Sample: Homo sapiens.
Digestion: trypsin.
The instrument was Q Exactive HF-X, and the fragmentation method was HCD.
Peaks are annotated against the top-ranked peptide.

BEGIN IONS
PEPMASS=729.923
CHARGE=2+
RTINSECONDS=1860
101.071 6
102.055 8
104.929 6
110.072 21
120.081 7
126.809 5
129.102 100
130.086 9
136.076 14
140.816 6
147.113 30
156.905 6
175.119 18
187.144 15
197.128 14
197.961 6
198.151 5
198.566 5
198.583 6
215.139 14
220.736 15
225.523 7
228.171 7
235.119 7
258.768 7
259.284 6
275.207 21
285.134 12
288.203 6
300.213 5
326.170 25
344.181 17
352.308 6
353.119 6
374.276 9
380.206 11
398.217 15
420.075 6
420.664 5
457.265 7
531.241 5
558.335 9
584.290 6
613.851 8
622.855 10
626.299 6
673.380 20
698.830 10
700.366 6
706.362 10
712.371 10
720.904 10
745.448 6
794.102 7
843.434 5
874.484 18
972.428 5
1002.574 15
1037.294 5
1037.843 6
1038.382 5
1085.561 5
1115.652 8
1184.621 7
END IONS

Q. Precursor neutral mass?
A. 1457.831 Da, where the mass equals 2 times (m/z − 1.00728).

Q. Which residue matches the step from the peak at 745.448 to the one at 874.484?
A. A gap of 129.036 fits glutamate (E), residue mass 129.043.

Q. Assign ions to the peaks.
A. {"147.11": "y(1)", "275.21": "y(2)", "374.28": "y(3)", "745.45": "y(6)", "874.48": "y(7)", "1002.57": "y(8)", "1115.65": "y(9)", "558.34": "y(9)^2", "622.86": "y(10)^2", "673.38": "y(11)^2", "215.14": "b(2)", "344.18": "b(3)", "457.27": "b(4)", "843.43": "b(7)", "1085.56": "b(9)", "1184.62": "b(10)", "129.10": "y(1)-18", "130.09": "y(1)-17", "613.85": "y(10)-18^2", "197.13": "b(2)-18", "326.17": "b(3)-18", "187.14": "a(2)", "102.06": "imm(E)"}

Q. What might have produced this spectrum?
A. ITELKEEIEVKK
Confidence in the match: secure, 99%
Alternatives: -

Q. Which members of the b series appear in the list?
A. b2, b3, b4, b7, b9 and b10.